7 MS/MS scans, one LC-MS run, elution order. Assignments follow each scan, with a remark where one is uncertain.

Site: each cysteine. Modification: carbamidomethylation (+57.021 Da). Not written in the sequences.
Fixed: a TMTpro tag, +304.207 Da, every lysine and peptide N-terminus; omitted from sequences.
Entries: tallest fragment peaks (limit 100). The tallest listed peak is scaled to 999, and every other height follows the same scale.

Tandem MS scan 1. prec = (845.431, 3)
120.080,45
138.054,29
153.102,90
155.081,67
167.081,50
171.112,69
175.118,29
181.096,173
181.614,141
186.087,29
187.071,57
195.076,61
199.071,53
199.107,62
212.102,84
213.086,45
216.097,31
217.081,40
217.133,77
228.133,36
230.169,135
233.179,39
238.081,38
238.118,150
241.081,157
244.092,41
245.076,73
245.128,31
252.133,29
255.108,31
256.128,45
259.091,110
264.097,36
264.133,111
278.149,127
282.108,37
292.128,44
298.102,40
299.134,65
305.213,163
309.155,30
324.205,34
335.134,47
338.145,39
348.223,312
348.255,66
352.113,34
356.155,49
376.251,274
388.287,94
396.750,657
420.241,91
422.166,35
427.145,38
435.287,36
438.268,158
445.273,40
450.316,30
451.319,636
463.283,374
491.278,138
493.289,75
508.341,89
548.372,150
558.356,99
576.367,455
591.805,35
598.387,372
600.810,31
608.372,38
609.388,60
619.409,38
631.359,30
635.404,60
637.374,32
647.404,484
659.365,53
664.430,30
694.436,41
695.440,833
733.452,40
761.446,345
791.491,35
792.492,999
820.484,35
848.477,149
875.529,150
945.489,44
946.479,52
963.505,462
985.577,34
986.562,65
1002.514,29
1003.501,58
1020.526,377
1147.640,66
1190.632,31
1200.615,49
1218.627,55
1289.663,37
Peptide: ASIANSDGPTAGSQT[+79.9663]PPFK [98%]
Modifications: phosphorylation on T15
Explained intensity: 74%
Labelled peaks: y1 +K at 451.319 | y2 +F at 598.387 | y3 +P at 695.440 | y3++ at 348.223 | y4 +P at 792.492 | y4++ at 396.750 | b1 +A at 376.251 | b2 +S at 463.283 | b3 +I at 576.367 | b4 +A at 647.404 | b5 +N at 761.446 | b6 +S at 848.477 | b7 +D at 963.505 | b8 +G at 1020.526 | b10 +PT at 1218.627 | b11 +A at 1289.663 | y5-H3PO4 at 875.529 | y5-H3PO4++ at 438.268 | y8-H3PO4 at 1147.640 | b2-H2O at 445.273 | b3-H2O at 558.356 | b7-H2O at 945.489 | b7-NH3 at 946.479 | b8-H2O at 1002.514 | b8-NH3 at 1003.501 | b10-H2O at 1200.615 | a1 at 348.255 | a2 at 435.287 | a3 at 548.372 | a4 at 619.409 | a5 at 733.452 | a6 at 820.484 | a10 at 1190.632 | internal GP at 155.081 | internal PT-CO at 171.112 | internal PT-H2O at 181.096 | internal AN at 186.087 | internal PT at 199.107 | internal SQ at 216.097 | internal PF-CO at 217.133 | internal GPT-H2O at 238.118 | internal PF at 245.128 | internal GPT at 256.128 | Imm-F at 120.080 | intact tag at 305.213

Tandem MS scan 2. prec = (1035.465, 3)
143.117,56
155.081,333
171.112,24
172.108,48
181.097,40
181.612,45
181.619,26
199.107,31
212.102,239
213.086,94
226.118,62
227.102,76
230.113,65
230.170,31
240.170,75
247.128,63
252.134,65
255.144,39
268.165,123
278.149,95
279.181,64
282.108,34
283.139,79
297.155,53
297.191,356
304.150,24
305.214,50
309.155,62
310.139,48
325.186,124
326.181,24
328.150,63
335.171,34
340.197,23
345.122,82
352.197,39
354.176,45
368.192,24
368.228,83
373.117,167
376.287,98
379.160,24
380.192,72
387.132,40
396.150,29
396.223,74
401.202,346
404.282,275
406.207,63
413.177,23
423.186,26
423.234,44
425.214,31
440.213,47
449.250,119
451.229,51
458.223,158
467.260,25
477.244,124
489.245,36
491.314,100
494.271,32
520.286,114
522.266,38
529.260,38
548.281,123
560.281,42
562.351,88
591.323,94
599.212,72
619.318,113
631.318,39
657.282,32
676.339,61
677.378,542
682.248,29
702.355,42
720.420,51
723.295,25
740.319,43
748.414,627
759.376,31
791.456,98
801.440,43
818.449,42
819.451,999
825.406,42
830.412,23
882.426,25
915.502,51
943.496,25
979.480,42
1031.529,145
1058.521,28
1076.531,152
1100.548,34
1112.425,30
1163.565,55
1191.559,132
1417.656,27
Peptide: VSADAAPDCPETSNQT[+79.9663]PPGPGAAAGPGID [70%]; or VSADAAPDCPETS[+79.9663]NQTPPGPGAAAGPGID [20%]; or VSADAAPDCPET[+79.9663]SNQTPPGPGAAAGPGID [10%]
Positional isomers that this scan does not fully resolve.
Labelled peaks (top candidate): y2 +ID at 247.128 | y3 +G at 304.150 | y4 +P at 401.202 | y5 +G at 458.223 | y6 +A at 529.260 | y10 at 825.406 | y11 +G at 882.426 | y12 +P at 979.480 | y13 +P at 1076.531 | b1 +V at 404.282 | b2 +S at 491.314 | b3 +A at 562.351 | b4 +D at 677.378 | b5 +A at 748.414 | b6 +A at 819.451 | b8 +PD at 1031.529 | b9 +C at 1191.559 | b11 +PE at 1417.656 | y5-H2O at 440.213 | y13-H2O at 1058.521 | b6-H2O at 801.440 | a1 at 376.287 | a5 at 720.420 | a6 at 791.456 | a9 at 1163.565 | internal GI-CO at 143.117 | internal PG at 155.081 | internal GI at 171.112 | internal PE-CO at 199.107 | internal GPG at 212.102 | internal PD at 213.086 | internal PGA at 226.118 | internal PE at 227.102 | internal PPG at 252.134 | internal PGI at 268.165 | internal GPGA at 283.139 | internal PGAA at 297.155 | internal PGPG at 309.155 | internal PET-H2O at 310.139 | internal GPGI at 325.186 | internal PET at 328.150 | internal PGAAA at 368.192 | internal PDC at 373.117 | internal PGPGA at 380.192 | internal CPE at 387.132 | internal PPGPG at 406.207 | internal PGAAAG at 425.214 | internal PGPGAA at 451.229 | internal PPGPGA at 477.244 | internal PDCPE at 599.212 | internal PETSNQ at 657.282 | intact tag at 305.214

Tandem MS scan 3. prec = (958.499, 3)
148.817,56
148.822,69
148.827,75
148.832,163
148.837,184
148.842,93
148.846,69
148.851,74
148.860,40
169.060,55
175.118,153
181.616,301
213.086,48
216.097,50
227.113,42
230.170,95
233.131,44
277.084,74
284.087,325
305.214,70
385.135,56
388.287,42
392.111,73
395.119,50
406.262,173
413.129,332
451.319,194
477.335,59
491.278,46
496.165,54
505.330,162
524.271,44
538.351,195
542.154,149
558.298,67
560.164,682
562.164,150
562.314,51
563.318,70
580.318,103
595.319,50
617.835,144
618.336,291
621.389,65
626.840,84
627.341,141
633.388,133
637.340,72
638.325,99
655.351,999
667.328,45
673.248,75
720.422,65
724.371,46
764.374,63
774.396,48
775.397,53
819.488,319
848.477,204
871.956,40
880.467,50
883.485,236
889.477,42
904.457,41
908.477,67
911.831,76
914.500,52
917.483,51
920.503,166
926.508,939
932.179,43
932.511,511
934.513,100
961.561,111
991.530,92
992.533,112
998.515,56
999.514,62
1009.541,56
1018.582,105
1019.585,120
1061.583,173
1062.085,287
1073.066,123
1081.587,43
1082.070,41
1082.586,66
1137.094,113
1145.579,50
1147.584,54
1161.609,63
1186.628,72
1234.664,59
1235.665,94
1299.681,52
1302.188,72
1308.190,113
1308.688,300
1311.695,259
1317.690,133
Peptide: TVQSQIGPPLTDSRPLGS[+79.9663]PPNATR [90%]; or TVQSQIGPPLTDS[+79.9663]RPLGSPPNATR [10%]
Positional isomers that this scan does not fully resolve.
Modifications: phosphorylation on S18
Explained intensity: 27%
Labelled peaks (top candidate): y1 +R at 175.118 | y5 at 558.298 | y6 +P at 655.351 | b1 +T at 406.262 | b2 +V at 505.330 | b3 +Q at 633.388 | b4 +S at 720.422 | b5 +Q at 848.477 | b6 +I at 961.561 | b7 +G at 1018.582 | y6-H2O at 637.340 | y6-NH3 at 638.325 | y7-H3PO4 at 724.371 | y10-H3PO4 at 991.530 | y12-H3PO4 at 1234.664 | y12-H3PO4++ at 617.835 | b15-H2O++ at 932.511 | a2 at 477.335 | internal PPLTD at 524.271 | intact tag at 305.214 | y10-H3PO4 isotope at 992.533 | b7 isotope at 1019.585

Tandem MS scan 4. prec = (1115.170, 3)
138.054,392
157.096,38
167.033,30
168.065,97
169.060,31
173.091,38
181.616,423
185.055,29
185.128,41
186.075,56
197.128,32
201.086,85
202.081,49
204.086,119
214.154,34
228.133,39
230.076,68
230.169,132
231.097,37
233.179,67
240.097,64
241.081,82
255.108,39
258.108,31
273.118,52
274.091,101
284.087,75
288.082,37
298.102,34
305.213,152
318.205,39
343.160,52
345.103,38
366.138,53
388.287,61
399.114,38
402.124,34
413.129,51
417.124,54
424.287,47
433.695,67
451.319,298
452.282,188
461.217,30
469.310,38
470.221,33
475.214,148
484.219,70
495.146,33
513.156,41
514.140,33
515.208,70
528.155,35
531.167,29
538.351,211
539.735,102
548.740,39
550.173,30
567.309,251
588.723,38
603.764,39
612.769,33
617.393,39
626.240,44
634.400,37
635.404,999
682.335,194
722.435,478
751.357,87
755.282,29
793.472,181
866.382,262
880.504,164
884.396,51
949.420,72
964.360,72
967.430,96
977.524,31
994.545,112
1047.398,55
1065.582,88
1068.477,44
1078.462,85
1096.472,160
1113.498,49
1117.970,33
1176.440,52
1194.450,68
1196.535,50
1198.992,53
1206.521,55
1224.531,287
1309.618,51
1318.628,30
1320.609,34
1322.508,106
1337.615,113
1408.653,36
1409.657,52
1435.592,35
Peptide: FDDS[+79.9663]DTEQIAEEGDDNLANSASPSK [99%]
Modifications: phosphorylation on S4
Explained intensity: 61%
Labelled peaks: y1 +K at 451.319 | y2 +S at 538.351 | y3 +P at 635.404 | y3++ at 318.205 | y4 +S at 722.435 | y5 +A at 793.472 | y6 +S at 880.504 | y7 +N at 994.545 | y8 +A at 1065.582 | b1 +F at 452.282 | b2 +D at 567.309 | b3 +D at 682.335 | b5 +S[+79.9663]D at 964.360 | b7 +TE at 1194.450 | b8 +Q at 1322.508 | b9 +I at 1435.592 | y3-H2O at 617.393 | y7-NH3 at 977.524 | b4-H3PO4 at 751.357 | b5-H3PO4 at 866.382 | b6-H3PO4 at 967.430 | b6-H2O at 1047.398 | b7-H3PO4 at 1096.472 | b7-H2O at 1176.440 | b8-H3PO4 at 1224.531 | b9-H3PO4 at 1337.615 | b10-H3PO4 at 1408.653 | a1 at 424.287 | internal AE-CO at 173.091 | internal IA at 185.128 | internal AE at 201.086 | internal NS at 202.081 | internal NL at 228.133 | internal DN at 230.076 | internal TE at 231.097 | internal EQ-H2O at 240.097 | internal ANS-H2O at 255.108 | internal EQ at 258.108 | internal ANS at 273.118 | internal GDD at 288.082 | internal DNL at 343.160 | internal DDN at 345.103 | internal GDDN at 402.124 | internal EGDD at 417.124 | intact tag at 305.213 | b10-H3PO4 isotope at 1409.657

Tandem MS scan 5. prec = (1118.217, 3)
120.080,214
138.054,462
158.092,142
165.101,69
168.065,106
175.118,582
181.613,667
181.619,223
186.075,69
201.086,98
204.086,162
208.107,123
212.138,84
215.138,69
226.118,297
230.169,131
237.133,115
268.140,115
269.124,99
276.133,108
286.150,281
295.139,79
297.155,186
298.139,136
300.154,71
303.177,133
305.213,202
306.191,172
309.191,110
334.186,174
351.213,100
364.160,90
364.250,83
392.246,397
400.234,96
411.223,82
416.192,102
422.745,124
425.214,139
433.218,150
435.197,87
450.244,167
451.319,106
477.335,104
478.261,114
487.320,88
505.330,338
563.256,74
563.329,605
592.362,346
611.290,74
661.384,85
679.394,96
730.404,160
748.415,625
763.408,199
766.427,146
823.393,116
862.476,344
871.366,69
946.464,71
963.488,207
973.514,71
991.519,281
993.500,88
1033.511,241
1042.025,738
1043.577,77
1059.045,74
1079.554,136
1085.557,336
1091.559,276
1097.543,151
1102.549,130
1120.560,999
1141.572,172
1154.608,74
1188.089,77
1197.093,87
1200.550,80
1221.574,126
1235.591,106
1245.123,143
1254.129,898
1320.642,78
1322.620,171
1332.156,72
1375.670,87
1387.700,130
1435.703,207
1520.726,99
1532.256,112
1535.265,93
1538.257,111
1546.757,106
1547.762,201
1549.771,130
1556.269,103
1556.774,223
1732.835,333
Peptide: SLSSS[+79.9663]PQAQPPRPAELSDEEVAELFQR [98%]
Modifications: phosphorylation on S5
Explained intensity: 62%
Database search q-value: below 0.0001
Labelled peaks: y1 +R at 175.118 | y2 +Q at 303.177 | y3 +F at 450.244 | y4 +L at 563.329 | y6 +AE at 763.408 | y7 +V at 862.476 | y8 +E at 991.519 | y9 +E at 1120.560 | y10 +D at 1235.591 | y11 +S at 1322.620 | y12 +L at 1435.703 | y15 +PAE at 1732.835 | y17++ +PR at 993.500 | y18++ +P at 1042.025 | y20++ +AQ at 1141.572 | y22++ +PQ at 1254.129 | b1 +S at 392.246 | b2 +L at 505.330 | b3 +S at 592.362 | b4 +S at 679.394 | y1-NH3 at 158.092 | y2-NH3 at 286.150 | y3-NH3 at 433.218 | y9-H2O at 1102.549 | y18-NH3++ at 1033.511 | y19-NH3++ at 1097.543 | y22-H2O++ at 1245.123 | y24-H3PO4++ at 1332.156 | y25-H3PO4++ at 1375.670 | b2-H2O at 487.320 | b4-H2O at 661.384 | b5-H3PO4 at 748.415 | b20-H3PO4++ at 1197.093 | a1 at 364.250 | a2 at 477.335 | precursor-H3PO4+++ at 1085.557 | internal AE at 201.086 | internal PQ at 226.118 | internal FQ at 276.133 | internal PQA at 297.155 | internal PAE at 298.139 | internal EVA at 300.154 | internal PPR at 351.213 | internal PAEL at 411.223 | internal PQAQ at 425.214 | Imm-F at 120.080 | intact tag at 305.213

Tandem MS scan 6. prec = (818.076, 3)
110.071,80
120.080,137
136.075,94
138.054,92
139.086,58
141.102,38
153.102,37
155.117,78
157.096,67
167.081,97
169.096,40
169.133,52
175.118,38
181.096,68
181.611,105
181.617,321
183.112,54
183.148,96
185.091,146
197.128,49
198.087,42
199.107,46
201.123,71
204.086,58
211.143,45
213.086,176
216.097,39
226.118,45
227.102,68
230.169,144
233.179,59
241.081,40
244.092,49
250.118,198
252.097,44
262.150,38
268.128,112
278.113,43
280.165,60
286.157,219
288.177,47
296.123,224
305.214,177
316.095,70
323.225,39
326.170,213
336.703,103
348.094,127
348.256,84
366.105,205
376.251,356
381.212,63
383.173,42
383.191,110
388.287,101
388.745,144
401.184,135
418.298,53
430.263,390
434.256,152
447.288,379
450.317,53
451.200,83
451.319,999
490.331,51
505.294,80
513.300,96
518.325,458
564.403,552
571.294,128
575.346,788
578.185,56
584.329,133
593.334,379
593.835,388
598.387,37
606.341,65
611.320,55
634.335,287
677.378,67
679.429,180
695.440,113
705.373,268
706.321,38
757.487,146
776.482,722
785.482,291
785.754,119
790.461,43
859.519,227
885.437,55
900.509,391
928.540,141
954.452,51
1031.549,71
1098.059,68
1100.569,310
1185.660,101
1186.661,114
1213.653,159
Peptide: AAAGPLDMS[+79.9663]LPST[+79.9663]PDIK [95%]
Modifications: phosphorylation on S9 and phosphorylation on T13
Explained intensity: 56%
Labelled peaks: y1 +K at 451.319 | y2 +I at 564.403 | y3 +D at 679.429 | y4 +P at 776.482 | y4++ at 388.745 | y7++ +PST[+79.9663] at 571.294 | b1 +A at 376.251 | b2 +A at 447.288 | b3 +A at 518.325 | b4 +G at 575.346 | b6 +PL at 785.482 | b7 +D at 900.509 | b8 +M at 1031.549 | y5-H3PO4 at 859.519 | y5-H3PO4++ at 430.263 | b9-H3PO4 at 1100.569 | b10-H3PO4 at 1213.653 | a1 at 348.256 | a3 at 490.331 | a6 at 757.487 | internal PS-CO at 157.096 | internal PS-H2O at 167.081 | internal PL-CO at 183.148 | internal PS at 185.091 | internal PL at 211.143 | internal PD at 213.086 | internal AGP at 226.118 | internal PLD at 326.170 | internal PST[+79.9663]-H2O at 348.094 | internal PST[+79.9663] at 366.105 | internal GPLD at 383.191 | internal PST[+79.9663]PD at 578.185 | intact tag at 305.214

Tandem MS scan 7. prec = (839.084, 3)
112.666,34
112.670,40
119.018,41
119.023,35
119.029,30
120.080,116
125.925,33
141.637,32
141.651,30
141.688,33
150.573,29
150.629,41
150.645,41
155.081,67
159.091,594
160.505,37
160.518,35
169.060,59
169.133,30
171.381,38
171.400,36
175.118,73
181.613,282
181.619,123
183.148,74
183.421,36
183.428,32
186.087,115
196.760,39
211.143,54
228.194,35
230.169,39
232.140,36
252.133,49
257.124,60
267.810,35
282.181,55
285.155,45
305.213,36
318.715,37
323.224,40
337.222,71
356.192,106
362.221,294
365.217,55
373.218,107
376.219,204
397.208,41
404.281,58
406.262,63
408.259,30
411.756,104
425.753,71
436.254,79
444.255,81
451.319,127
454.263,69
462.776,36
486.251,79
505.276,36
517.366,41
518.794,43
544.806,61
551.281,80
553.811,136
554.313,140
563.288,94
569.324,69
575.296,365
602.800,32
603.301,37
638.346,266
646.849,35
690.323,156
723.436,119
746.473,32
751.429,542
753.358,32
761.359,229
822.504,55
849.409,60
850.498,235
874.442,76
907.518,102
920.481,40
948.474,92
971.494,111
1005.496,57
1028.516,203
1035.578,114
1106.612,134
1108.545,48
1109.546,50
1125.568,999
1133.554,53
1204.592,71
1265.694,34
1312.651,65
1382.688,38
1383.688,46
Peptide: TYS[+79.9663]LVGQAWPGPLADMAPTR [99%]
Modifications: phosphorylation on S3
Explained intensity: 64%
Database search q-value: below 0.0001
Labelled peaks: y1 +R at 175.118 | y3 +PT at 373.218 | y4 +A at 444.255 | y5 +M at 575.296 | y6 +D at 690.323 | y7 +A at 761.359 | y8 +L at 874.442 | y9 +P at 971.494 | y9++ at 486.251 | y10 +G at 1028.516 | y11 +P at 1125.568 | y11++ at 563.288 | y13 +AW at 1382.688 | b1 +T at 406.262 | b2 +Y at 569.324 | b4 +S[+79.9663]L at 849.409 | b5 +V at 948.474 | b6 +G at 1005.496 | b7 +Q at 1133.554 | b8 +A at 1204.592 | y3-NH3 at 356.192 | y11-NH3 at 1108.545 | b3-H3PO4 at 638.346 | b4-H3PO4 at 751.429 | b5-H3PO4 at 850.498 | b6-H3PO4 at 907.518 | b7-H3PO4 at 1035.578 | b8-H3PO4 at 1106.612 | a5 at 920.481 | internal PG at 155.081 | internal PL-CO at 183.148 | internal GQ at 186.087 | internal PL at 211.143 | internal PGP at 252.133 | internal GQA at 257.124 | internal PLA at 282.181 | internal VGQ at 285.155 | internal PGPL at 365.217 | internal PLAD at 397.208 | internal PGPLA at 436.254 | internal PGPLAD at 551.281 | Imm-W at 159.091 | intact tag at 305.213 | y11-NH3 isotope at 1109.546 | y13 isotope at 1383.688

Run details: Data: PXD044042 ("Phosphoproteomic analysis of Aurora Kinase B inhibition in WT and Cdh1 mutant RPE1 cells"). In terms of species, the sample is from Homo sapiens. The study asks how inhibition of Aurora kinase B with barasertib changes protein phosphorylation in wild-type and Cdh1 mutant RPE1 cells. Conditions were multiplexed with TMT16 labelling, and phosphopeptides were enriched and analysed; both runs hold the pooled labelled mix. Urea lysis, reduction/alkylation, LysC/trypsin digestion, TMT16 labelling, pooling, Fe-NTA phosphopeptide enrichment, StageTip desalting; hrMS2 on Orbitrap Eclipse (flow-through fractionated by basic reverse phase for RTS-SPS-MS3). Experimental condition: strain: RPE1; material: cells; tmt mix: wild type and Cdh1 mutant, barasertib and untreated. Enzyme used for proteolysis: trypsin. Spectra were recorded on Orbitrap Eclipse using HCD fragmentation.